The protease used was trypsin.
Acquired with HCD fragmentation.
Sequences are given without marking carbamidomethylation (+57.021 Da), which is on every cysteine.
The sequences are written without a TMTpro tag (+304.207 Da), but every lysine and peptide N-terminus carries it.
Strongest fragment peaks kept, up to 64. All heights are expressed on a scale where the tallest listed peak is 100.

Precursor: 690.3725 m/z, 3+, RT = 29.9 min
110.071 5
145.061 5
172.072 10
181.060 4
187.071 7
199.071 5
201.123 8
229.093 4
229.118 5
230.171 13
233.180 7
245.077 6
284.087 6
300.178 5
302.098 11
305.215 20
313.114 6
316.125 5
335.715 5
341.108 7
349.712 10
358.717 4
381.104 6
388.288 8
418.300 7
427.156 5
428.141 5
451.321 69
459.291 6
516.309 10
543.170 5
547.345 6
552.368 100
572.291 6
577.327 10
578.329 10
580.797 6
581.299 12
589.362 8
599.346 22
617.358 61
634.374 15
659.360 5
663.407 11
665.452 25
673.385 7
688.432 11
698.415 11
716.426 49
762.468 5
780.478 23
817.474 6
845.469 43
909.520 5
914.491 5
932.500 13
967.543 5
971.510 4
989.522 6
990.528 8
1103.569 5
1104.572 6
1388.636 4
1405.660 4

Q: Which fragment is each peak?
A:
* 145.061 = internal SG
* 172.072 = internal GN
* 187.071 = internal GE
* 201.123 = internal TV
* 229.093 = internal GNG
* 229.118 = internal VE
* 245.077 = internal ED
* 284.087 = internal GED-H2O
* 302.098 = internal GED
* 305.215 = intact tag
* 316.125 = internal SGNG
* 451.321 = y1
* 459.291 = b2
* 516.309 = b3
* 552.368 = y2
* 589.362 = a4
* 599.346 = b4-H2O
* 617.358 = b4
* 665.452 = y3
* 688.432 = a5
* 698.415 = b5-H2O
* 716.426 = b5
* 762.468 = y4-H2O
* 780.478 = y4
* 817.474 = a6
* 845.469 = b6
* 909.520 = y5
* 914.491 = b7-H2O
* 932.500 = b7
* 971.510 = b8-H2O
* 989.522 = b8
* 990.528 = b8 iso1
* 1103.569 = b9
* 1104.572 = b9 iso1

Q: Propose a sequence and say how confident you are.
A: {"PGGTVESGNGEDLTK": 0.99}

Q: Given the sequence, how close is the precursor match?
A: theoretical_mz=690.3717; error=+1.1 ppm.

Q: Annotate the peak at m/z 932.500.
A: m/z 932.500 is assigned as b7, that is, the first 7 residues (PGGTVES), charge 1+.

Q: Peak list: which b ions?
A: b2, b3, b4, b5, b6, b7, b8 and b9.

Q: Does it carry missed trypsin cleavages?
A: No site was missed.